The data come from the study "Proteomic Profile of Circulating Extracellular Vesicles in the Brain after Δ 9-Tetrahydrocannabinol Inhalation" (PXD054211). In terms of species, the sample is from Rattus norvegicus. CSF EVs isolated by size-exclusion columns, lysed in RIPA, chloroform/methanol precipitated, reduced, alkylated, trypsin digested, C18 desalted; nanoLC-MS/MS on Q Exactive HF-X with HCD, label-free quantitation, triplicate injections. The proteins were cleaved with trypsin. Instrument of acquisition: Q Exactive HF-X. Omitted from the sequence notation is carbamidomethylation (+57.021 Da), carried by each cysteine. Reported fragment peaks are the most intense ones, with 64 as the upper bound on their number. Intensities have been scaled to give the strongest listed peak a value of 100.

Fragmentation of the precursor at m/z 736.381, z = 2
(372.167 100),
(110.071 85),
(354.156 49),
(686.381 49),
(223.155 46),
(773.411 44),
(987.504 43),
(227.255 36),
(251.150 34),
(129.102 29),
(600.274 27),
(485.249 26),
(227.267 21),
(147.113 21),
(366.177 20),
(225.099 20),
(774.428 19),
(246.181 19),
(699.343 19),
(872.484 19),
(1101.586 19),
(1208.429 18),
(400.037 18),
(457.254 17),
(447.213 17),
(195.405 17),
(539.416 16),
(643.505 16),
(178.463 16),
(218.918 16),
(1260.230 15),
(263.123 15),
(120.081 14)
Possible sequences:
  FSHIDVSPGSAQVK (confidence 99%)
Modified residues: none
Molecular formula: C65H102N18O21
Theoretical neutral mass: 1470.7467 Da
Matched intensity: 72%
Measured neutral mass: 1470.747 Da
Residues whose order the peaks leave open: F1-H3, P8-Q12
Ion assignments: 372.167 b3 | 110.071 Imm-H | 354.156 b3-18 | 686.381 y7 | 223.155 HI-28 internal | 773.411 y8 | 987.504 y10 | 251.150 HI internal | 129.102 y1-18 | 600.274 b5 | 485.249 b4 | 147.113 y1 | 366.177 HID internal | 225.099 SH internal | 246.181 y2 | 699.343 b6 | 872.484 y9 | 457.254 a4 | 120.081 Imm-F